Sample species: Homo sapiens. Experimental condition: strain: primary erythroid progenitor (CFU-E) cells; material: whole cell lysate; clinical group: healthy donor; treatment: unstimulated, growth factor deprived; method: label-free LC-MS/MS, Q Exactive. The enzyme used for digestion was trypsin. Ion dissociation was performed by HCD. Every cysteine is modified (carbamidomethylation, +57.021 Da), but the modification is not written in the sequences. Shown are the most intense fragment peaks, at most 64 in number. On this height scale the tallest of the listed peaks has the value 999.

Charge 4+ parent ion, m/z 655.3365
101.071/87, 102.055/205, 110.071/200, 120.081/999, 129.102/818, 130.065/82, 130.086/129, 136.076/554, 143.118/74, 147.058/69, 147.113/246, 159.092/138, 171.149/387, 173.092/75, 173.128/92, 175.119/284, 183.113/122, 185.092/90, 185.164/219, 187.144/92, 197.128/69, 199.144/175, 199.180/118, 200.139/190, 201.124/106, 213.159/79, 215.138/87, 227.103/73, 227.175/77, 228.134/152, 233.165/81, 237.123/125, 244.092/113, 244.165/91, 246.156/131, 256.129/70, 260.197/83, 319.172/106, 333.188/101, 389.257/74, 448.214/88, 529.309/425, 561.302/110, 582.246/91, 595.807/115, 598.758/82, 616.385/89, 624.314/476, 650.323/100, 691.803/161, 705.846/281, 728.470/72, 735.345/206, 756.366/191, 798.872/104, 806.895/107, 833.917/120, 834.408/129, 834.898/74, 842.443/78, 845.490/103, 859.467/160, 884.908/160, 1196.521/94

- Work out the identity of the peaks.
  [(175.119, "y_1 +R"), (529.309, "y_5"), (845.490, "y_8 +STK"), (595.807, "y_11++ +SEE"), (624.314, "y_12++ +G"), (705.846, "y_13++ +Y"), (756.366, "y_14++ +T"), (806.895, "y_15++ +T"), (389.257, "b_3 +KFI"), (616.385, "b_5 +NL"), (859.467, "b_7 +NE"), (842.443, "b_7-NH3"), (256.129, "PAS internal"), (102.055, "imm E"), (120.081, "imm F"), (136.076, "imm Y")]

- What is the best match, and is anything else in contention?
  1. KFINLNEFTTYGSEESTKPASVR, 99%

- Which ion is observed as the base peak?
  The ion imm F gives the peak at m/z 120.081; it corresponds to the immonium ion of phenylalanine.